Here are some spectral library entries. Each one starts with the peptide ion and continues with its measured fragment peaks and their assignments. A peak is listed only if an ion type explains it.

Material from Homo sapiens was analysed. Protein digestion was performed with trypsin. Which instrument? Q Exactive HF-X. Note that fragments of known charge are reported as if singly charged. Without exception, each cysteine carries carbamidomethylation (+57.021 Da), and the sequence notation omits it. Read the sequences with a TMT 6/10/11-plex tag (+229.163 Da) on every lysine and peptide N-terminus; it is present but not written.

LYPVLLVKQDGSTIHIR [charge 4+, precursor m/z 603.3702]
101.0711 : 0.04 [immonium Q]
110.0714 : 0.22 [immonium H]
136.0760 : 0.10 [immonium Y]
169.1339 : 0.02 [int PV-CO]
175.1193 : 0.21 [y1]
197.1288 : 0.03 [int PV]
199.1809 : 0.05 [int LL-CO]
223.1558 : 0.04 [int IH-CO]
227.1758 : 0.03 [int LL]
230.1708 : 0.52 [tag ion]
251.1515 : 0.06 [int IH]
288.2039 : 0.07 [y2]
315.2601 : 0.09 [a1]
343.2550 : 0.35 [b1]
408.2362 : 0.06 [y3-NH3]
425.2628 : 0.10 [y3]
457.3344 : 0.05 [int VK]
478.3239 : 0.07 [a2]
506.3189 : 1.00 [b2]
538.3480 : 0.04 [y4]
570.4189 : 0.05 [int LVK]
601.3515 : 0.04 [int KQD]
639.3947 : 0.04 [y5]
674.4456 : 0.12 [a4]
700.4203 : 0.04 [int VKQD]
702.4406 : 0.48 [b4]
783.4494 : 0.23 [y7]
787.5303 : 0.04 [a5]
815.5258 : 0.22 [b5]
898.4763 : 0.06 [y8]
928.6097 : 0.03 [b6]
1026.5356 : 0.06 [y9]
1383.7944 : 0.23 [y10]
1465.8344 : 0.08 [y11-NH3]
1482.8625 : 0.21 [y11]
1578.9224 : 0.04 [y12-NH3]
1595.9475 : 0.18 [y12]
1709.0321 : 0.10 [y13]
How sure: 99%